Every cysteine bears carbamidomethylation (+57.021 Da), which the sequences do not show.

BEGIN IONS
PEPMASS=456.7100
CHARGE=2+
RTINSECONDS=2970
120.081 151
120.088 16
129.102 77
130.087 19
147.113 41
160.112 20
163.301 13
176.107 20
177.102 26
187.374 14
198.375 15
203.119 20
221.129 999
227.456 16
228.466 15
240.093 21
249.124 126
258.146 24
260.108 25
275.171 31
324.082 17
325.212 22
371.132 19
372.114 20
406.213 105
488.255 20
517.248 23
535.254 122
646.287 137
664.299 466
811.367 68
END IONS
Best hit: TFEEMQK (prob. 0.99)
Modified residues: none; Elemental formula: C39H61N9O14S; Calculated monoisotopic mass: 911.4059 Da; Precursor error: -0.5 ppm; Bonds covered: 6 of 6; From protein: Copine-7 (CPNE7, Q9UBL6); Position in protein: 323-329; Precursor neutral mass: 911.405 Da; Stretches of unproven order: none
Ions assigned: 120.08 imm. F, 129.10 y1-H2O, 130.09 y1-NH3, 147.11 y1, 221.13 a2, 249.12 b2, 258.15 y2-NH3, 260.11 int MQ, 275.17 y2, 406.21 y3, 517.25 y4-H2O, 535.25 y4, 646.29 y5-H2O, 664.30 y5, 811.37 y6

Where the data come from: Origin (species): Homo sapiens. Fragmentation type: HCD.